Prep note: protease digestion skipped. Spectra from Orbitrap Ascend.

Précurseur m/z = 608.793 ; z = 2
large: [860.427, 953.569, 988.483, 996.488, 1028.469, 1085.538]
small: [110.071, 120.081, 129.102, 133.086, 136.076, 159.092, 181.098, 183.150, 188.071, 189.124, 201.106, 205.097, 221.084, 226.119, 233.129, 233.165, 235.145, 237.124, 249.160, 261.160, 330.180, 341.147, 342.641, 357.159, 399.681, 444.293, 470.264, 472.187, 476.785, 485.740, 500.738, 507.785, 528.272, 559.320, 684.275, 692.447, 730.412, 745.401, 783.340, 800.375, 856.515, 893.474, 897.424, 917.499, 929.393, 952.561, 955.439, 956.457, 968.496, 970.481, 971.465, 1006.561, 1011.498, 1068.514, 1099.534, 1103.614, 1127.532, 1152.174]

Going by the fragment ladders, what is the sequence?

A neutral mass of 1215.571 Da follows from the precursor at m/z 608.793 with charge 2+.

The y ions, taken from the C-terminus, build up from water plus a proton (19.018):
y2 189.124: +170.106 = a gap consistent with A + V, or G + L/I
y4 444.293: +255.169 = a gap consistent with R + V
y5 559.320: +115.027 = D
y6 745.401: +186.081 = W
y7 860.427: +115.026 = D
y8 988.483: +128.056 = Q
y9 1085.538: +97.055 = P
From the end of the y ladder to the whole peptide (MH+): 131.04 = M

For the b series, read from the N-terminus and start from a proton (1.007):
b ion 357.159: +356.152 = an open gap
b ion 472.187: +115.028 = D
b ion 929.393: +457.206 = an open gap
b ion 1028.469: +99.076 = V
b ion 1127.532: +99.063 = V
Taking water and the last b ion from MH+ leaves 71.04 = A

Joining the ladders at b 929.393 and y 444.293: 156.10 = R

Assigned peptide MPQDWDRVVA, theoretical mass 1215.571 Da.

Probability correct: 0.99
Peak annotations:
y2 189.124
y4 444.293
y5 559.320
y6 745.401
y7 860.427
y8 988.483
y9 1085.538
b3 357.159
b4 472.187
b7 929.393
b8 1028.469
b9 1127.532
y8-H2O 970.481
y8-NH3 971.465
y8-H2O 2+ 485.740
y9-NH3 1068.514
a2 201.106
a9 1099.534
internal PQ 226.119
internal PQD 341.147
imm. W 159.092